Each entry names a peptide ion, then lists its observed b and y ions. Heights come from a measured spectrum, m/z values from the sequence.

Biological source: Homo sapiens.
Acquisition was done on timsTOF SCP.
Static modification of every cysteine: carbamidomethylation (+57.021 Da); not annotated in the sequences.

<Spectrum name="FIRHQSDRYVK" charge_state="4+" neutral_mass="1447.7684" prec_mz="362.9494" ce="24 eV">
<mzs>246.181 277.664 340.690 384.206 385.209 409.245 417.261 442.722 448.235 516.765 520.773 554.320 565.346 594.815 680.373 682.378 767.405 769.410 884.437 895.463</mzs>
<intensities>46 73 74 71 53 25 100 58 54 55 79 58 37 45 44 34 59 42 37 64</intensities>
<ann>"y2" "b4++" "y5++" "y6++" "b6++" "y3" "b3" "b7++" "y7++" "y8++" "b8++" "b4" "y4" "y9++" "y5" "b5" "y6" "b6" "b7" "y7"</ann>
</Spectrum>

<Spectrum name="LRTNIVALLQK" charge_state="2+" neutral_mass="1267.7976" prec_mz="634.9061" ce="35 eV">
<mzs>388.255 501.340 572.377 598.367 671.445 697.436 768.473 881.557 994.641 1122.699</mzs>
<intensities>33 25 100 64 23 27 85 41 13 25</intensities>
<ann>"y3" "y4" "y5" "b5" "y6" "b6" "b7" "b8" "b9" "b10"</ann>
</Spectrum>

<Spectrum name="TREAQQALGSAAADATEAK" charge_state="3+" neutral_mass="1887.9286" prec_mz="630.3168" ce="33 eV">
<mzs>347.193 357.680 387.199 393.199 448.240 449.741 458.236 478.251 496.238 519.277 586.294 634.304 705.341 714.353 716.357 776.378 785.390 847.416 898.474 934.448 955.496 991.469 1042.528 1104.553 1113.565</mzs>
<intensities>62 65 16 100 52 61 33 57 48 51 49 40 50 40 36 44 28 44 27 39 24 87 45 31 30</intensities>
<ann>"y3" "b6++" "b3" "b7++" "y4" "b8++" "b4" "b9++" "y11++" "y5" "b5" "y6" "y7" "b6" "y15++" "y8" "b7" "y9" "b8" "y10" "b9" "y11" "b10" "y12" "b11"</ann>
</Spectrum>

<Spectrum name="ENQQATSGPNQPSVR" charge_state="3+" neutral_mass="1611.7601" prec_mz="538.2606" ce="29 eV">
<mzs>229.640 244.093 274.187 361.219 399.217 427.728 458.272 471.244 500.210 571.247 586.331 672.295 700.374 797.426 816.348 854.448 913.401 941.480 1042.528</mzs>
<intensities>30 12 9 27 21 31 100 19 17 25 18 12 15 10 18 14 4 16 9</intensities>
<ann>"y4++" "b2" "y2" "y3" "y7++" "y8++" "y4" "y9++" "b4" "b5" "y5" "b6" "y6" "y7" "b8" "y8" "b9" "y9" "y10"</ann>
</Spectrum>

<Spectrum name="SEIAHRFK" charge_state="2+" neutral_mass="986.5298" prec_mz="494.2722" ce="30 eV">
<mzs>217.082 294.181 330.166 401.203 450.282 538.262 587.341 658.378 694.363 771.462 841.432 900.505</mzs>
<intensities>10 14 9 8 15 8 62 100 10 70 2 11</intensities>
<ann>"b2" "y2" "b3" "b4" "y3" "b5" "y4" "y5" "b6" "y6" "b7" "y7"</ann>
</Spectrum>

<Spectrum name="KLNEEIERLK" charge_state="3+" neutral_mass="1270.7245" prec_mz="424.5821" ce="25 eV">
<mzs>242.186 356.229 394.237 416.298 458.759 485.272 506.775 515.780 545.341 563.317 572.322 614.314 658.425 787.467 916.510 1030.553</mzs>
<intensities>29 45 21 72 52 43 35 64 69 78 100 44 61 66 34 19</intensities>
<ann>"b2" "b3" "y6++" "y3" "y7++" "b4" "b8++" "y8++" "y4" "b9++" "y9++" "b5" "y5" "y6" "y7" "y8"</ann>
</Spectrum>

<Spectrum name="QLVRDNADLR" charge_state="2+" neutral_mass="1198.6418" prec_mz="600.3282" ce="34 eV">
<mzs>288.203 403.230 612.346 703.337 912.453 958.506 1025.537</mzs>
<intensities>80 28 100 45 58 45 40</intensities>
<ann>"y2" "y3" "b5" "y6" "b8" "y8" "b9"</ann>
</Spectrum>

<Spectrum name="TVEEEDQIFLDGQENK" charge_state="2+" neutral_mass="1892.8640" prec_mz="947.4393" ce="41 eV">
<mzs>261.156 330.166 390.198 459.209 518.257 575.278 588.251 690.305 703.278 803.389 831.337 944.421 950.458 1063.542 1091.489 1191.600 1204.573 1306.627</mzs>
<intensities>56 64 27 33 26 100 66 62 44 28 29 39 70 5 32 23 54 29</intensities>
<ann>"y2" "b3" "y3" "b4" "y4" "y5" "b5" "y6" "b6" "y7" "b7" "b8" "y8" "y9" "b9" "y10" "b10" "y11"</ann>
</Spectrum>

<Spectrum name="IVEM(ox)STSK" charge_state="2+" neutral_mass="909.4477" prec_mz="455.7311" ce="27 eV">
<mzs>234.145 335.193 342.202 422.225 489.238 569.260 576.270 698.303 764.349 797.371</mzs>
<intensities>9 11 6 14 7 29 7 100 10 37</intensities>
<ann>"y2" "y3" "b3" "y4" "b4" "y5" "b5" "y6" "b7" "y7"</ann>
</Spectrum>

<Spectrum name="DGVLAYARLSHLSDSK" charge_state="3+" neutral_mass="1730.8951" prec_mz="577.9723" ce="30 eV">
<mzs>549.288 619.309 674.354 730.896 749.886 773.379</mzs>
<intensities>71 17 78 100 64 81</intensities>
<ann>"y5" "b6" "y12++" "y13++" "b14++" "y7"</ann>
</Spectrum>

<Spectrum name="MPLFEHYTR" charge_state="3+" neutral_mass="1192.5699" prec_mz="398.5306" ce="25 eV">
<mzs>276.167 353.169 378.181 426.704 439.230 483.246 489.253 531.772 576.289 705.331 852.400 965.484</mzs>
<intensities>83 79 71 98 86 97 49 63 100 78 87 54</intensities>
<ann>"y2" "y5++" "b6++" "y6++" "y3" "y7++" "b4" "y8++" "y4" "y5" "y6" "y7"</ann>
</Spectrum>